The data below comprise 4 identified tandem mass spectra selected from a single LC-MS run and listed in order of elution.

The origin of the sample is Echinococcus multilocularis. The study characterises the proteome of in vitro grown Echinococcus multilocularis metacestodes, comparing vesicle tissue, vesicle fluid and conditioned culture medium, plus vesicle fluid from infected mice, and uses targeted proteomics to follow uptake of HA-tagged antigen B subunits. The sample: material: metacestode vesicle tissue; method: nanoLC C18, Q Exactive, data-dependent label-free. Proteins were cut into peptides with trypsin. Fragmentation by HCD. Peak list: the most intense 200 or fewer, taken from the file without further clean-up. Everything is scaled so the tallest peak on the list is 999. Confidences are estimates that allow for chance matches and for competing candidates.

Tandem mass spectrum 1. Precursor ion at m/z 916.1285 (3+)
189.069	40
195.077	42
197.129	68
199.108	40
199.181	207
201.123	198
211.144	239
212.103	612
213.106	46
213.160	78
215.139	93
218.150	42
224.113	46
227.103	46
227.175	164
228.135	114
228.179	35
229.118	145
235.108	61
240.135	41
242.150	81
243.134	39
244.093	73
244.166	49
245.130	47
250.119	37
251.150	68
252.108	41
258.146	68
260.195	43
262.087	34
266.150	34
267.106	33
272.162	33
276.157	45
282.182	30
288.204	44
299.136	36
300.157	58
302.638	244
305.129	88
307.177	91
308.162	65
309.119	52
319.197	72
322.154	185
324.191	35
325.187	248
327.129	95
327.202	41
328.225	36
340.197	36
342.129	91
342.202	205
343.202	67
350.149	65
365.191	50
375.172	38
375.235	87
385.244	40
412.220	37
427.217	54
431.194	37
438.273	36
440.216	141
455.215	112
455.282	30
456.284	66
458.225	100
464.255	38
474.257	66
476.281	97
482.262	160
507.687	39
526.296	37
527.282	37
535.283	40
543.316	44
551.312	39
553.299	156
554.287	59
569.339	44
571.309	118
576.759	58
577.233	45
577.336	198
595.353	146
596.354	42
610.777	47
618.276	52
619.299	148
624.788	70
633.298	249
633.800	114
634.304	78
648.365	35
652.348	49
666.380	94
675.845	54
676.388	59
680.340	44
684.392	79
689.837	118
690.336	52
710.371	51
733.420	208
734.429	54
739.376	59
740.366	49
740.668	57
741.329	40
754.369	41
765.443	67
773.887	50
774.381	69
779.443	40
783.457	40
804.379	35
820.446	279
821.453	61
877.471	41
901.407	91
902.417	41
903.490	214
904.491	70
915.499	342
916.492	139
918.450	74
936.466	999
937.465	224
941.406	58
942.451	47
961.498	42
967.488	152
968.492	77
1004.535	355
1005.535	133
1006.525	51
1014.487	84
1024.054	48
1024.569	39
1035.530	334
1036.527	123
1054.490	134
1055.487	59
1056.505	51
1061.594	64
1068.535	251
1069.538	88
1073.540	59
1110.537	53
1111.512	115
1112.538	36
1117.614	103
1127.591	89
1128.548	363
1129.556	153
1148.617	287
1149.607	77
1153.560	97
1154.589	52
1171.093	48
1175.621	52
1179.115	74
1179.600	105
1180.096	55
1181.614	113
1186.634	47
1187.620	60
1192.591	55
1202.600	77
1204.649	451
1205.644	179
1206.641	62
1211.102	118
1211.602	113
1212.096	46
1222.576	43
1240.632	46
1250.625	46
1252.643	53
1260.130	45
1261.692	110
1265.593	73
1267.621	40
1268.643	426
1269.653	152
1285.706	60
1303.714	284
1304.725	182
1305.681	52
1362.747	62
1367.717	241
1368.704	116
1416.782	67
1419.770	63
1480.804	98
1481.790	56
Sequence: LPNPNYSDLNHLVSLTM[Oxidation]SGVTTSLR selected as M+1
Confidence: probable, 90%
Cleavages seen: 18 of 24 | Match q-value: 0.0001 | Source protein: Tubulin beta-3 chain (TUB-3, Q9NFZ5)
Peak annotations:
* 211.144 = b2
* 240.135 = internal GVT-H2O
* 258.146 = internal GVT
* 288.204 = y2
* 307.177 = b3-H2O
* 308.162 = b3-NH3
* 325.187 = b3
* 365.191 = internal LNH
* 375.235 = y3
* 476.281 = y4
* 577.336 = y5
* 624.788 = b11-NH3++
* 633.298 = b11++
* 633.800 = b11++ isotope
* 634.304 = b11++ 2nd isotope
* 675.845 = y13-NH3++
* 676.388 = y6
* 689.837 = b12++
* 690.336 = b12++ isotope
* 733.420 = y7
* 734.429 = y7 isotope
* 739.376 = b13++
* 773.887 = b14-H2O++
* 774.381 = b14-NH3++
* 820.446 = y8
* 821.453 = y8 isotope
* 901.407 = b8
* 902.417 = b8 isotope
* 903.490 = y9-CH4SO
* 904.491 = y9-CH4SO isotope
* 967.488 = y9
* 968.492 = y9 isotope
* 1004.535 = y10-CH4SO
* 1005.535 = y10-CH4SO isotope
* 1014.487 = b9
* 1068.535 = y10
* 1069.538 = y10 isotope
* 1110.537 = b10-H2O
* 1111.512 = b10-NH3
* 1117.614 = y11-CH4SO
* 1128.548 = b10
* 1129.556 = b10 isotope
* 1153.560 = y21-H2O++
* 1181.614 = y11
* 1202.600 = y22-NH3++
* 1204.649 = y12-CH4SO
* 1205.644 = y12-CH4SO isotope
* 1206.641 = y12-CH4SO 2nd isotope
* 1211.102 = y22++
* 1211.602 = y22++ isotope
* 1212.096 = y22++ 2nd isotope
* 1250.625 = y12-H2O
* 1265.593 = b11
* 1268.643 = y12
* 1269.653 = y12 isotope
* 1303.714 = y13-CH4SO
* 1304.725 = y13-CH4SO isotope
* 1367.717 = y13
* 1480.804 = y14

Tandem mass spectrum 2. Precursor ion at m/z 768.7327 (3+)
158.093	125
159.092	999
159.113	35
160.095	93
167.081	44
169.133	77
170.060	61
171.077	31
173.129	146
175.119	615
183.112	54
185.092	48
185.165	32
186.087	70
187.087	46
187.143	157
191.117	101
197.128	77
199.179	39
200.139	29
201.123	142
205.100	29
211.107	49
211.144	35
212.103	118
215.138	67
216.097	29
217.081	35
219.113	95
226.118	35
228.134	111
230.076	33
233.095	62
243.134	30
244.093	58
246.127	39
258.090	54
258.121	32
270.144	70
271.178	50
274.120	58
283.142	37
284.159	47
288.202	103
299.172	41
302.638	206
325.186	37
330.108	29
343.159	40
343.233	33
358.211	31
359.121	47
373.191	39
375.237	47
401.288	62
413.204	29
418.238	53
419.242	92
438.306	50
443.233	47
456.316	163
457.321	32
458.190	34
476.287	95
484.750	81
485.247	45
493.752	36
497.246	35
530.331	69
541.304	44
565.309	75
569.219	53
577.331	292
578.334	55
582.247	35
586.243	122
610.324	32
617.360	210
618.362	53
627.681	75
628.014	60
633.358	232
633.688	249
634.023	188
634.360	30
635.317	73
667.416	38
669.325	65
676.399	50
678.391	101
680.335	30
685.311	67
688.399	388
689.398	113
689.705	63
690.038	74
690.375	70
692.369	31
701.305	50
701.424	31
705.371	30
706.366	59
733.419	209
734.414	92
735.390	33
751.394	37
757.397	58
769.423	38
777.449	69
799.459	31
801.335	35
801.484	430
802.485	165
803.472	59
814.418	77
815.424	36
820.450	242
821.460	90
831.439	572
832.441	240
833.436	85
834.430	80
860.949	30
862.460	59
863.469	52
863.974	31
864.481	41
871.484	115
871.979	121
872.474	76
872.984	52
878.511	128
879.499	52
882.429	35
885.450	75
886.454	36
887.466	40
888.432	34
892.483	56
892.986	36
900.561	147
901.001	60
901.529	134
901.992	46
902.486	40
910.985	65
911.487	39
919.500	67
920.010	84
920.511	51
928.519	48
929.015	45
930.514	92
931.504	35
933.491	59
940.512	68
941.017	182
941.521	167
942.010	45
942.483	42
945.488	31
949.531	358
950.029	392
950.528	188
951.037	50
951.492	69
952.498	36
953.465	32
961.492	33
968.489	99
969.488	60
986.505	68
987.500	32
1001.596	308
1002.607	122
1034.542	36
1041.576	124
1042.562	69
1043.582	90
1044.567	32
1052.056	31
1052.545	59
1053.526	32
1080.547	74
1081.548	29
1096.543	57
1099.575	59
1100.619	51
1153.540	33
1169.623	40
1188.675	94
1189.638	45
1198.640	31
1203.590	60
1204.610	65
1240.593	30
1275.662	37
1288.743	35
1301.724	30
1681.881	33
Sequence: VQDNEVGDGTTSVTVLASELLR selected as M+1
Confidence: secure, 99%
Cleavages seen: 14 of 21 | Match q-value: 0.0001 | Source protein: T-complex protein 1 subunit beta (EmuJ_000702700, A0A068Y3Z8)
Peak annotations:
* 158.093 = y1-NH3
* 175.119 = y1
* 200.139 = a2
* 211.107 = b2-NH3
* 228.134 = b2
* 230.076 = internal GDG
* 271.178 = y2-NH3
* 288.202 = y2
* 343.159 = b3
* 359.121 = internal DNE
* 401.288 = y3
* 458.190 = internal DNEV
* 530.331 = y4
* 569.219 = b5-NH3
* 586.243 = b5
* 617.360 = y5
* 618.362 = y5 isotope
* 685.311 = b6
* 688.399 = y6
* 689.398 = y6 isotope
* 801.484 = y7
* 802.485 = y7 isotope
* 900.561 = y8
* 1001.596 = y9
* 1002.607 = y9 isotope
* 1288.743 = y12

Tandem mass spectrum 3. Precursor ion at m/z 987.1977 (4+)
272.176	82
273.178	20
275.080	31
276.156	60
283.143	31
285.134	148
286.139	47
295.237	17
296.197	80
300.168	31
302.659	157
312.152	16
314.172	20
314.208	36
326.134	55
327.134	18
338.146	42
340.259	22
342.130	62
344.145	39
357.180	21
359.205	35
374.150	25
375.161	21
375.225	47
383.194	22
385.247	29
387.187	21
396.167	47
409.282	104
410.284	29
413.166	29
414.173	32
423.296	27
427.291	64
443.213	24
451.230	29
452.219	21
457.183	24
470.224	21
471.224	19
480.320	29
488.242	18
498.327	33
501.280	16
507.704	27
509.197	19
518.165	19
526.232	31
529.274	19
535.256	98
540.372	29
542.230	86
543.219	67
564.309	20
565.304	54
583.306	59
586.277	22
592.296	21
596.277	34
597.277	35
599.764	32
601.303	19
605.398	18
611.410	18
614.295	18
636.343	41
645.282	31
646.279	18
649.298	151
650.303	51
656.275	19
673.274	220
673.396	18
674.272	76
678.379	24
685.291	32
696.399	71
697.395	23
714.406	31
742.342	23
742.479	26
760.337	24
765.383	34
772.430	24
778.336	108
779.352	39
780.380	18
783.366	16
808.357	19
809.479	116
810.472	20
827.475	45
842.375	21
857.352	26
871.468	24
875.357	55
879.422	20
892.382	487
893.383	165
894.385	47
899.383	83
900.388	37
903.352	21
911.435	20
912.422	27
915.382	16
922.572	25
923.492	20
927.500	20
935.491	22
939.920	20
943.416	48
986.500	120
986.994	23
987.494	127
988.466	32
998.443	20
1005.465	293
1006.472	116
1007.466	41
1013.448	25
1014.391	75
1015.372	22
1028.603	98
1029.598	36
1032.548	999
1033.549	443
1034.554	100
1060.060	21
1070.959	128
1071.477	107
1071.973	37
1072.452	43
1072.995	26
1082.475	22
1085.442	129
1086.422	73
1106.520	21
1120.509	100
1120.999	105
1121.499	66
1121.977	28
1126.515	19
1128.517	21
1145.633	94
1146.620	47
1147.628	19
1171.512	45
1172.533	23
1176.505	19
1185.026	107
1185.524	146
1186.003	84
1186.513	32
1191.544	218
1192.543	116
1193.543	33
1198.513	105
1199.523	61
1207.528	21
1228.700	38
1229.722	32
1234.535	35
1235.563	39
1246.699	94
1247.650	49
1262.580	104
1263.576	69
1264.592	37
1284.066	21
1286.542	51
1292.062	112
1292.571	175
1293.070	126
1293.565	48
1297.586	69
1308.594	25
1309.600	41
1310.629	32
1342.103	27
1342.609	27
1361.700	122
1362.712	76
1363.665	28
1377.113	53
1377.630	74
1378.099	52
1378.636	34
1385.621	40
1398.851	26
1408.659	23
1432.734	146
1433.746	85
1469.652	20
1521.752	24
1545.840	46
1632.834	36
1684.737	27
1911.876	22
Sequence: HFEQMPEDAIVC[Carbamidomethyl]NIGHFDVEVDVAWLNENC[Carbamidomethyl]VEK selected as M+2
Confidence: secure, 99%
Cleavages seen: 26 of 32 | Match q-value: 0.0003 | Source protein: Adenosylhomocysteinase (EmuJ_000076900, A0A087VXV3)
Peak annotations:
* 272.176 = internal WL-CO
* 273.178 = internal WL-CO isotope
* 275.080 = internal C[Carbamidomethyl]N
* 276.156 = y2
* 285.134 = b2
* 286.139 = internal DVA
* 300.168 = internal WL
* 314.172 = internal VDV
* 326.134 = internal DVE-H2O
* 342.130 = internal PED
* 344.145 = internal DVE
* 374.150 = internal VC[Carbamidomethyl]N
* 375.225 = y3
* 396.167 = b3-H2O
* 413.166 = internal PEDA
* 414.173 = b3
* 443.213 = internal DVEV
* 457.183 = internal GHFD
* 507.704 = b8++
* 518.165 = internal NENC[Carbamidomethyl]
* 535.256 = y4
* 542.230 = b4
* 543.219 = b9++
* 596.277 = y9++
* 599.764 = b10++
* 645.282 = a5
* 646.279 = a5 isotope
* 649.298 = y5
* 650.303 = y5 isotope
* 673.274 = b5
* 674.272 = b5 isotope
* 760.337 = y6-H2O
* 778.336 = y6
* 875.357 = y7-NH3
* 892.382 = y7
* 893.383 = y7 isotope
* 894.385 = y7 2nd isotope
* 899.383 = b7
* 900.388 = b7 isotope
* 939.920 = b16++
* 1005.465 = y8
* 1006.472 = y8 isotope
* 1013.448 = b17++
* 1014.391 = b8
* 1070.959 = b18++
* 1085.442 = b9
* 1120.509 = b19++
* 1176.505 = b20-NH3++
* 1185.026 = b20++
* 1185.524 = b20++ isotope
* 1191.544 = y9
* 1192.543 = y9 isotope
* 1193.543 = y9 2nd isotope
* 1198.513 = b10
* 1199.523 = b10 isotope
* 1234.535 = b21++
* 1235.563 = y21-NH3++
* 1262.580 = y10
* 1263.576 = y10 isotope
* 1292.062 = b22++
* 1292.571 = b22++ isotope
* 1293.070 = b22++ 2nd isotope
* 1293.565 = b22++ 3rd isotope
* 1297.586 = b11
* 1377.113 = b24++
* 1684.737 = b14

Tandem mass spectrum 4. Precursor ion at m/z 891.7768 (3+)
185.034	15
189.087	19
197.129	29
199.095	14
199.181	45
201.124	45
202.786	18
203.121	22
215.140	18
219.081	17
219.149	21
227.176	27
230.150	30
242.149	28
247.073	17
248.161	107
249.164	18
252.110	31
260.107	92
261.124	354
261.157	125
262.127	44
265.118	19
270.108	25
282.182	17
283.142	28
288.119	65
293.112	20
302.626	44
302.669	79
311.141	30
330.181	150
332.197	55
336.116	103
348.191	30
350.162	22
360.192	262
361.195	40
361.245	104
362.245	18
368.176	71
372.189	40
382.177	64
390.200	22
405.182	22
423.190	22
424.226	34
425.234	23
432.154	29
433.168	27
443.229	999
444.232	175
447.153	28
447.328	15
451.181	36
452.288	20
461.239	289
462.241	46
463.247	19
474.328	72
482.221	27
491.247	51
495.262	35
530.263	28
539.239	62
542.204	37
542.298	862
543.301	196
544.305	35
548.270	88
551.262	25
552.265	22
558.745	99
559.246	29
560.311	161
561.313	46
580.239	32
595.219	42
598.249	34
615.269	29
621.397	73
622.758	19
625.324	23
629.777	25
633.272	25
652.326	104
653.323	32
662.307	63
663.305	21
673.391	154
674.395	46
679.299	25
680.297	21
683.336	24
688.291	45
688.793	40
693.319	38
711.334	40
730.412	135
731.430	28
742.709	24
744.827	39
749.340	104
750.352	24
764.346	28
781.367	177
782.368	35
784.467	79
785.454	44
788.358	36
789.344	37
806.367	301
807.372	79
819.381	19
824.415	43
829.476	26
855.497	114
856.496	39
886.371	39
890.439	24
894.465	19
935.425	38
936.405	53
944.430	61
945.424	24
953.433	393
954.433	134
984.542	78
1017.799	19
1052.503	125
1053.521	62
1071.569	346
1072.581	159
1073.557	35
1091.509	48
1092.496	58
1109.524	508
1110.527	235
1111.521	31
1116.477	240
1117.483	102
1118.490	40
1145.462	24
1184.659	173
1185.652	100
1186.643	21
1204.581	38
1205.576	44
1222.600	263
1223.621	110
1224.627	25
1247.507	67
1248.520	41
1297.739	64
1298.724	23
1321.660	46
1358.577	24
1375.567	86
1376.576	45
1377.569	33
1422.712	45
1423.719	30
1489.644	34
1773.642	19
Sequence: MVHNGIEYGDMQLISEAYFLLTK selected as M+1
Confidence: secure, 99%
Cleavages seen: 18 of 22 | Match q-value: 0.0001 | Source protein: 6-phosphogluconate dehydrogenase, decarboxylating (EmuJ_000846400, A0A068Y8L0)
Peak annotations:
* 203.121 = a2
* 230.150 = y2-H2O
* 248.161 = y2
* 249.164 = y2 isotope
* 270.108 = internal SEA-H2O
* 288.119 = internal SEA
* 336.116 = internal YGD
* 350.162 = b3-H2O
* 361.245 = y3
* 362.245 = y3 isotope
* 368.176 = b3
* 382.177 = b7-H2O++
* 424.226 = internal YFL
* 432.154 = internal GDMQ
* 451.181 = internal SEAY
* 474.328 = y4
* 482.221 = b4
* 495.262 = internal AYFL
* 539.239 = b5
* 558.745 = b10++
* 559.246 = b10++ isotope
* 621.397 = y5
* 652.326 = b6
* 688.291 = b12++
* 688.793 = b12++ isotope
* 744.827 = b13++
* 764.346 = b7-NH3
* 781.367 = b7
* 782.368 = b7 isotope
* 784.467 = y6
* 855.497 = y7
* 856.496 = y7 isotope
* 944.430 = b8
* 984.542 = y8
* 1071.569 = y9
* 1072.581 = y9 isotope
* 1116.477 = b10
* 1117.483 = b10 isotope
* 1118.490 = b10 2nd isotope
* 1184.659 = y10
* 1185.652 = y10 isotope
* 1204.581 = b21-NH3++
* 1247.507 = b11
* 1248.520 = b11 isotope
* 1297.739 = y11
* 1375.567 = b12
* 1376.576 = b12 isotope
* 1377.569 = b12 2nd isotope